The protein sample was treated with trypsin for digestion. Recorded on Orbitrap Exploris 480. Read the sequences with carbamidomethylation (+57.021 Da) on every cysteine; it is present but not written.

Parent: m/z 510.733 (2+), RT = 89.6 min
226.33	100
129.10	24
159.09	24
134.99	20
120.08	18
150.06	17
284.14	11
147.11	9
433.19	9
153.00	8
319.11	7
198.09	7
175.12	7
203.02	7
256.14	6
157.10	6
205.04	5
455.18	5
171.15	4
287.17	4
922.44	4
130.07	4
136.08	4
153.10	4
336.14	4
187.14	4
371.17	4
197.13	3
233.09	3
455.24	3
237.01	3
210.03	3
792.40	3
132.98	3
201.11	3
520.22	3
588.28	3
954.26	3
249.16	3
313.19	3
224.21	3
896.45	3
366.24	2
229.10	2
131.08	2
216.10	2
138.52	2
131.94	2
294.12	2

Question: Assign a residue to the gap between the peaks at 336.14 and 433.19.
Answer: A gap of 97.05 fits proline (P), residue mass 97.05.

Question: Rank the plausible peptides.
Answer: GTGVWSPWM
Conf.: 99%
Other possibilities: none found

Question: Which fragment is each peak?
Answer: 131.08: a2+ | 150.06: y1+ | 159.09: imm(W) | 198.09: b3-H2O+ | 216.10: b3+ | 336.14: y2+ | 433.19: y3+ | 520.22: y4+ | 588.28: b6+

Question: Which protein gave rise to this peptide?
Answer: Arylsulfatase B (Arsb, P50430), residues 520 to 528.